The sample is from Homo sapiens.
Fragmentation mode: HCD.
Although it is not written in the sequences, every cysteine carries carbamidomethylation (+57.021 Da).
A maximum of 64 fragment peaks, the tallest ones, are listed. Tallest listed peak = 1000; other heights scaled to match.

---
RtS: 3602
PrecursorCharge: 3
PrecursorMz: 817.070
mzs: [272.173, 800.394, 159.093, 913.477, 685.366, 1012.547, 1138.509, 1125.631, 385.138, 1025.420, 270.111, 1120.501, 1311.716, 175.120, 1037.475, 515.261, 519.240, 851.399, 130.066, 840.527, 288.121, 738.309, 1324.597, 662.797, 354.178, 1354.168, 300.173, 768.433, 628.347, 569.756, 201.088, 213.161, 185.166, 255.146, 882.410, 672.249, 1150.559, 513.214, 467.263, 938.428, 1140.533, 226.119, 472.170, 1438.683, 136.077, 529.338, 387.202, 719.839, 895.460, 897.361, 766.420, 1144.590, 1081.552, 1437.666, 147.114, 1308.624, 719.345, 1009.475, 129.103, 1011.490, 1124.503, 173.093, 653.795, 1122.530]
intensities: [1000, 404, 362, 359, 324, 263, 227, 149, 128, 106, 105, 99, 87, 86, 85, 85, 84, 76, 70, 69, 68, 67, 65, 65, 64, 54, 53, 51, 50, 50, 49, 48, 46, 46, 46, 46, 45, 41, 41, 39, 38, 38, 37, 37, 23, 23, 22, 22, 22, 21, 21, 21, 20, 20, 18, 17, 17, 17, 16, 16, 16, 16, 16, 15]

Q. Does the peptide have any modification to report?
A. None.

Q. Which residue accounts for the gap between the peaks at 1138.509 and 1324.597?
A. The step is 186.088; tryptophan (W) has residue mass 186.079 and matches it.

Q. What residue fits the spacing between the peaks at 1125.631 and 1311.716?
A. It works out to 186.085, which fits tryptophan (W) (residue mass 186.079).

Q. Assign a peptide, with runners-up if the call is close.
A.
* EASPGDDPQQLWLVLDGIQDPR 0.90

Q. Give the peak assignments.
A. imm. W (159.09) | a2 (173.09) | y1 (175.12) | int. LV-CO (185.17) | b2 (201.09) | int. LV (213.16) | int. PQ (226.12) | y2-NH3 (255.15) | b3-H2O (270.11) | y2 (272.17) | b3 (288.12) | int. LW (300.17) | int. PQQ (354.18) | int. PGDD (385.14) | y3 (387.20) | int. PQQL (467.26) | y4 (515.26) | y5 (628.35) | b7 (672.25) | y6 (685.37) | y7 (800.39) | y8-H2O (895.46) | b9 (897.36) | y8 (913.48) | y9 (1012.55) | b10 (1025.42) | y19²⁺ (1081.55) | b11-H2O (1120.50) | y10 (1125.63) | b11 (1138.51) | y11 (1311.72) | b12 (1324.60) | b13 (1437.67)

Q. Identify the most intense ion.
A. The peak at m/z 272.173 is y2: the last 2 residues (PR), charge 1+.

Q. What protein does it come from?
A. rRNA methyltransferase 1, mitochondrial (MRM1, Q6IN84), residues 136 to 157.

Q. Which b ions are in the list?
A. b2, b3, b7, b9, b10, b11, b12 and b13.

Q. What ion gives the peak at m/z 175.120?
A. The peak at m/z 175.120 comes from y1, that is, the last residue (R), charge 1+.